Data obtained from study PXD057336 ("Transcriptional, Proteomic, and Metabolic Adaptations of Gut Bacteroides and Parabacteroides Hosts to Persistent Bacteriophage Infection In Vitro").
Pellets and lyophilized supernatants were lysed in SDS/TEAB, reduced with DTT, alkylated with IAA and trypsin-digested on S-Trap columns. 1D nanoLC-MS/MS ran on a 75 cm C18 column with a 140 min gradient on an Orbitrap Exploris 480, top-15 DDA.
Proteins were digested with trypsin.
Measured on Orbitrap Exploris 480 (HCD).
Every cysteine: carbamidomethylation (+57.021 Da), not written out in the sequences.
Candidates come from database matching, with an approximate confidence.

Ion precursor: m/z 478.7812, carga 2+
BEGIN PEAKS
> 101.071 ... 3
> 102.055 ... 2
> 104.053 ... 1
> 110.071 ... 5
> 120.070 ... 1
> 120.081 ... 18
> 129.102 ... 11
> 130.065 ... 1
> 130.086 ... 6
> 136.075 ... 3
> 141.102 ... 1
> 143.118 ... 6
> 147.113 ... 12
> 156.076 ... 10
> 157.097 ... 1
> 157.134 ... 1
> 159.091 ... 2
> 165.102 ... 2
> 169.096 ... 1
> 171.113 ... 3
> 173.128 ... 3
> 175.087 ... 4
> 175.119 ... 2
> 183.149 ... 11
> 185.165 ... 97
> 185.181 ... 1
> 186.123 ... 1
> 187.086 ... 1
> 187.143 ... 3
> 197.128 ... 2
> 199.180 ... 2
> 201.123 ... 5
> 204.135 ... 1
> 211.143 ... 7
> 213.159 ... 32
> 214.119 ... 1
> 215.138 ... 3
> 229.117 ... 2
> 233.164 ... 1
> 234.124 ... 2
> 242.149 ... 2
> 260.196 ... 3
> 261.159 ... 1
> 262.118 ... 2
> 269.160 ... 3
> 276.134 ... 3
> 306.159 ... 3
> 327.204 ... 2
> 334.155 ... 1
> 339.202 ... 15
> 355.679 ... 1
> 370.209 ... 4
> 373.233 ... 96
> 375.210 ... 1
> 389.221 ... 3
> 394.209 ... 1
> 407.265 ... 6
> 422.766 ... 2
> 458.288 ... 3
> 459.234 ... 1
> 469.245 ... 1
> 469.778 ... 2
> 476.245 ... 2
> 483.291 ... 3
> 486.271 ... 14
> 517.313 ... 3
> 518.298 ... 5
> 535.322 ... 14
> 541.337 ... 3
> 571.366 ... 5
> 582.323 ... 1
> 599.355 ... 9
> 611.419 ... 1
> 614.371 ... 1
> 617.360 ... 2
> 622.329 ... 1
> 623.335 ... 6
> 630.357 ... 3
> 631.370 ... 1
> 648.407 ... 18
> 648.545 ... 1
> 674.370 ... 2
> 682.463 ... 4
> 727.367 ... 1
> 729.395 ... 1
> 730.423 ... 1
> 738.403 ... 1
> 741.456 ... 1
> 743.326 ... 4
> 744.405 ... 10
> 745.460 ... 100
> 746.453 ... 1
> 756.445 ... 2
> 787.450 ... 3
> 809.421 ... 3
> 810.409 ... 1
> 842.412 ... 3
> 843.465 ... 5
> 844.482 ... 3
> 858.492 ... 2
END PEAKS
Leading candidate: IVNFLTLH
ID confidence: 99%
Mods: none
Chemical formula: C46H73N11O11
Calculated monoisotopic mass: 955.5491 Da
Precursor mass error: -1.3 ppm
Share of listed intensity explained: 29%
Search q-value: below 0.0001
Neutral mass: 955.548 Da
Residues the ladder does not order: none
Matched peaks: 156.08 (y_1); 269.16 (y_2); 370.21 (y_3); 483.29 (y_4); 242.15 (y_4++); 630.36 (y_5); 744.41 (y_6); 843.47 (y_7); 213.16 (b_2); 327.20 (b_3); 727.37 (y_6-NH3); 185.17 (a_2); 469.78 (precursor-H2O++); 110.07 (immonium H); 120.08 (immonium F)
Looks chimeric with: IVPLQFLK [z=2] - 147.11 (y_1); 260.20 (y_2); 407.27 (y_3); 535.32 (y_4); 648.41 (y_5); 745.46 (y_6)